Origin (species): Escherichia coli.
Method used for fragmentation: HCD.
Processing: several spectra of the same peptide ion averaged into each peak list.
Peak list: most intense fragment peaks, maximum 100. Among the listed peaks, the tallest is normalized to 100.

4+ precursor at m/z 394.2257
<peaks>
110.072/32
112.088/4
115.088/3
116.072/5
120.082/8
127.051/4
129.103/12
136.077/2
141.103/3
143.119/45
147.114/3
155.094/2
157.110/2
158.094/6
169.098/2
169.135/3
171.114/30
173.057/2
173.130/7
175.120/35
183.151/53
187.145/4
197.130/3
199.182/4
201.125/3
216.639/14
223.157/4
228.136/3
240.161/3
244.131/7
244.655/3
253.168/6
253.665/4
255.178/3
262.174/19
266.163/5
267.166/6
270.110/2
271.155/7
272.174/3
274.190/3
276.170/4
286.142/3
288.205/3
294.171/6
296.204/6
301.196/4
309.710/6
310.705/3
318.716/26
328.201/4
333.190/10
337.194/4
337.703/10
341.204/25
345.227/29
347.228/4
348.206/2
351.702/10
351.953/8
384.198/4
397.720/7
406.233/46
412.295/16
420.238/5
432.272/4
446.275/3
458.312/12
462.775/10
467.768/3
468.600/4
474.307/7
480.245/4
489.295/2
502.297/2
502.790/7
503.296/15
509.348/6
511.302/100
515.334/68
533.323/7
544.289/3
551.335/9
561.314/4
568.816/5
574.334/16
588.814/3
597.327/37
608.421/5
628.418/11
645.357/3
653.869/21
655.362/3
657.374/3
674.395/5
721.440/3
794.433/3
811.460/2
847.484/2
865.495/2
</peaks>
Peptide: VAPLGDPIHIETRR - confident
Mods: none; Molecular formula: C69H116N22O20; Calculated mass: 1572.8736 Da; Bond coverage: 11 of 13; Residues the ladder does not order: V1-A2, T12-R13
Fragment annotation: 110.072 imm(H); 112.088 imm(R-NH3); 141.103 internal AP-CO; 143.119 a2+; 157.110 y1-H2O+; 158.094 y1-NH3+; 169.098 internal AP; 171.114 b2+; 173.057 internal GD; 175.120 y1+; 216.639 y3++; 270.110 internal GDP; 271.155 y6+++; 286.142 internal LGD; 337.703 y5++; 341.204 y8+++; 348.206 internal PIH; 351.702 y12++++; 351.953 y12++++ M+1; 397.720 y6-NH3++; 406.233 y6++; 432.272 y3+; 462.775 y7++; 468.600 y12+++; 480.245 internal PLGDP; 502.297 y8-H2O++; 502.790 y8-NH3++; 511.302 y8++; 544.289 y4-NH3+; 561.314 y4+; 568.816 y9++; 588.814 y10-NH3++; 597.327 y10++; 645.357 y11-NH3++; 653.869 y11++; 657.374 y5-NH3+; 674.395 y5+; 794.433 y6-NH3+; 811.460 y6+